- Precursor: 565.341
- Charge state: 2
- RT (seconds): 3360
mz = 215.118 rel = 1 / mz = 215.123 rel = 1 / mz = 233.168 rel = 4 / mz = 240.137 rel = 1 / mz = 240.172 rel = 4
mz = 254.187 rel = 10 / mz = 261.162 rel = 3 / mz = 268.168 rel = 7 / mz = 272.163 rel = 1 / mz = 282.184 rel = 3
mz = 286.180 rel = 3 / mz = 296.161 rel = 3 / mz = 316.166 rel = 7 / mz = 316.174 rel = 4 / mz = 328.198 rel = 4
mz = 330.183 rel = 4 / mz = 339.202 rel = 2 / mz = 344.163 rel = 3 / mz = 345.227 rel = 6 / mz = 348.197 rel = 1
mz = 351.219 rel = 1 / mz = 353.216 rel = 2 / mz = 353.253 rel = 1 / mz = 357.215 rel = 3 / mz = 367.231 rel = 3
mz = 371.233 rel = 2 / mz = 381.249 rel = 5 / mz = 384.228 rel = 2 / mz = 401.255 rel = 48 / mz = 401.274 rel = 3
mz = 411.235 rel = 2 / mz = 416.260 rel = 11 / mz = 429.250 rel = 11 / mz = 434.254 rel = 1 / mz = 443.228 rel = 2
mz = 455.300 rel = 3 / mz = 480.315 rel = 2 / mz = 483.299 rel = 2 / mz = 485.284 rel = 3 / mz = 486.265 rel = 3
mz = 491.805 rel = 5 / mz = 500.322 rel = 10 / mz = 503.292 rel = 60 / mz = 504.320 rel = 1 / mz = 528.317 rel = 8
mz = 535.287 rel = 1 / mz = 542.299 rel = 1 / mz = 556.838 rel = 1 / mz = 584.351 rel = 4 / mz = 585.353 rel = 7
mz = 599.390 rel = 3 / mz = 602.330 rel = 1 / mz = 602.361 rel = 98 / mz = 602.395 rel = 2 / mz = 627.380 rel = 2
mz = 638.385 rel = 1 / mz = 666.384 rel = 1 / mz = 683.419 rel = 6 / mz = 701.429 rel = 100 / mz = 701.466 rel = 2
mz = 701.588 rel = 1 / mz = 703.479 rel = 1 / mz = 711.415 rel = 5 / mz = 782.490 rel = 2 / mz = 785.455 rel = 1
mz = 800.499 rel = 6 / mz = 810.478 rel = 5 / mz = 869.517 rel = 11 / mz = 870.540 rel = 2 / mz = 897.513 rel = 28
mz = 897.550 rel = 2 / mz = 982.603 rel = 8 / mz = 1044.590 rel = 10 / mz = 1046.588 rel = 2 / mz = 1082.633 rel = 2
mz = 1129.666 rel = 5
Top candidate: FLS(-h2o)VVVSALGR (prob. 0.90)
Elemental formula: C53H88N14O13
Theoretical neutral mass: 1128.6655 Da
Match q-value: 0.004
Measured neutral mass: 1128.667 Da
Peaks accounted for: y3 345.227, y4 416.260, y5 503.292, y6 602.361, y7 701.429, y7^2+ 351.219, y8 800.499, y9 869.517, y10 982.603, y10^2+ 491.805, b2 261.162, b3 330.183, b4 429.250, b5 528.317, b6 627.380, b8 785.455, y3-NH3 328.198, y5-H2O 485.284, y5-NH3 486.265, y6-H2O 584.351, y7-H2O 683.419, y8-H2O 782.490, b4-H2O 411.235, a2 233.168, a4 401.255, a5 500.322, a6 599.390, precursor 1129.666, int. S(-h2o)VV 268.168, int. VVSA 357.215, int. S(-h2o)VVV 367.231, int. LS(-h2o)VV 381.249

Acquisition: Peptides were generated by digestion with trypsin. The spectra were recorded on timsTOF Pro.